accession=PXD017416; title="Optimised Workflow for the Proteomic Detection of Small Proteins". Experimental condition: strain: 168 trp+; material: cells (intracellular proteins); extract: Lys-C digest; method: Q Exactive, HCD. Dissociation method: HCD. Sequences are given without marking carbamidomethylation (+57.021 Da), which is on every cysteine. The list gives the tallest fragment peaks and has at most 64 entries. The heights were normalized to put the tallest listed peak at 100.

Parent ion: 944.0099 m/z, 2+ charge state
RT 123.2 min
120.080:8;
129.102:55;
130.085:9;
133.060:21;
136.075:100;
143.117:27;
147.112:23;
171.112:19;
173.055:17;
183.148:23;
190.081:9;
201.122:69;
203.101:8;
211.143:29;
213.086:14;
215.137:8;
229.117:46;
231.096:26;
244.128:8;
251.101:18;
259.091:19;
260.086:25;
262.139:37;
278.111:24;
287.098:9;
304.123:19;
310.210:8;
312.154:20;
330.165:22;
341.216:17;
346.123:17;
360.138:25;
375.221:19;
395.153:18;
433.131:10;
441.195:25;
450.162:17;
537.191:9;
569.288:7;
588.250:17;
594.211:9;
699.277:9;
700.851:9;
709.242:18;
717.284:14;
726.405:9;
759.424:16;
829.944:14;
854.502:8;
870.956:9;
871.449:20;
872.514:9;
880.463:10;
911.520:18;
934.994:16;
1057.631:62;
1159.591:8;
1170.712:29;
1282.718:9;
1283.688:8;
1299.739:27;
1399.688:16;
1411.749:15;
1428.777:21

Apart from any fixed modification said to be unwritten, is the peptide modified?
No reportable modification.

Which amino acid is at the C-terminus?
It is lysine (K).

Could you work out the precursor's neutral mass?
The expression (m/z − 1.00728) × 2 evaluates to 1886.005 Da.

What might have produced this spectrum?
#1 DLTEEELGKIRDIIDK [near certain]

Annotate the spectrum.
129.102 y1-H2O, 130.085 y1-NH3, 143.117 internal LG-CO, 147.112 y1, 171.112 internal LG, 201.122 a2, 203.101 internal TE-CO, 213.086 internal TE-H2O, 215.137 internal LT, 229.117 b2, 231.096 internal TE, 244.128 y2-H2O, 259.091 internal EE, 262.139 y2, 312.154 b3-H2O, 330.165 b3, 360.138 internal TEE, 375.221 y3, 441.195 b4-H2O, 588.250 b5, 699.277 b6-H2O, 717.284 b6, 759.424 y6, 829.944 y14²⁺, 854.502 y7-H2O, 870.956 b15²⁺, 872.514 y7, 934.994 prec-H2O²⁺, 1057.631 y9, 1170.712 y10, 1282.718 y11-NH3, 1299.739 y11, 1399.688 b12, 1411.749 y12-NH3, 1428.777 y12